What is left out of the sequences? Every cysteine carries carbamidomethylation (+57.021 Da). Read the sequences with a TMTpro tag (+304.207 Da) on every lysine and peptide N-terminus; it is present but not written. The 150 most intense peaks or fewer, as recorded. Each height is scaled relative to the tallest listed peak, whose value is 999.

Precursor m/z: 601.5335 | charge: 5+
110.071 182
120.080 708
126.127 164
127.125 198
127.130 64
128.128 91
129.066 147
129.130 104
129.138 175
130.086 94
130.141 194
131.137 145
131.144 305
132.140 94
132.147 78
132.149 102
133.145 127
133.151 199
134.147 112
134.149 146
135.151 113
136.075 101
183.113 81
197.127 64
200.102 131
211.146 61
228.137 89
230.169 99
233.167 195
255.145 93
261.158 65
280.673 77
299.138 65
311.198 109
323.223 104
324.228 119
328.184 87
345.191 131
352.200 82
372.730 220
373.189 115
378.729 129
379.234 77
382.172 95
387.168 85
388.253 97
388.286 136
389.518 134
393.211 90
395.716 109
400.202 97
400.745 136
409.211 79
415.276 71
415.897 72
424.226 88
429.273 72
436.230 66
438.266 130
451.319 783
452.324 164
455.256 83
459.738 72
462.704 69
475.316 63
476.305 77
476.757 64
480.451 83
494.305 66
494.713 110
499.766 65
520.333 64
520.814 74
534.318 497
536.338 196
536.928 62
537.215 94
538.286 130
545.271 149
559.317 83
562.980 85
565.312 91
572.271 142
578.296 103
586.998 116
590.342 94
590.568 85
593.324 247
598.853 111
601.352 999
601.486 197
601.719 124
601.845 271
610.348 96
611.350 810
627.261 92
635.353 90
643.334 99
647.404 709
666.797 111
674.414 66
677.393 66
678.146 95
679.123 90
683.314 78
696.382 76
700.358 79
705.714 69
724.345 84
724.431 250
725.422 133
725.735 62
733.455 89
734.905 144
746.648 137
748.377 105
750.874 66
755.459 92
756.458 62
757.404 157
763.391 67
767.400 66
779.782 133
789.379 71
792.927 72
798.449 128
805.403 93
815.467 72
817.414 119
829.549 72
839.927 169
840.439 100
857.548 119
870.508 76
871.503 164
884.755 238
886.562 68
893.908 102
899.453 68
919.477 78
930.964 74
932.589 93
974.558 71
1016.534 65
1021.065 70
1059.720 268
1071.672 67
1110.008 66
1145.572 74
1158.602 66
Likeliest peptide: TQIPILTYQGGSVEAAQAFLCK (prob. 90%)
Monoisotopic mass: 3002.6396 Da; Error: -2.8 ppm; Intensity explained: 35%; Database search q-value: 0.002; Species: Homo sapiens; Observed mass: 3002.631 Da
Ion assignments: 120.080 -> imm. F; 126.127 -> reporter; 127.125 -> reporter; 127.130 -> reporter; 128.128 -> reporter; 129.130 -> reporter; 129.138 -> reporter; 130.141 -> reporter; 131.137 -> reporter; 131.144 -> reporter; 132.140 -> reporter; 132.147 -> reporter; 132.149 -> reporter; 133.145 -> reporter; 133.151 -> reporter; 134.147 -> reporter; 134.149 -> reporter; 135.151 -> reporter; 136.075 -> imm. Y; 324.228 -> int IPI; 451.319 -> y1; 452.324 -> y1 isotope; 534.318 -> b2; 611.350 -> y2; 647.404 -> b3; 724.431 -> y3; 792.927 -> y12++; 829.549 -> a5; 857.548 -> b5; 871.503 -> y4; 1071.672 -> b7

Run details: The sample derives from Homo sapiens. Sample conditions: run type: fraction series; material: spinal cord tissue; extract: high-pH reversed-phase peptide fraction; fraction: 25. Protease used: trypsin. Instrument: Orbitrap Astral; fragmentation: HCD.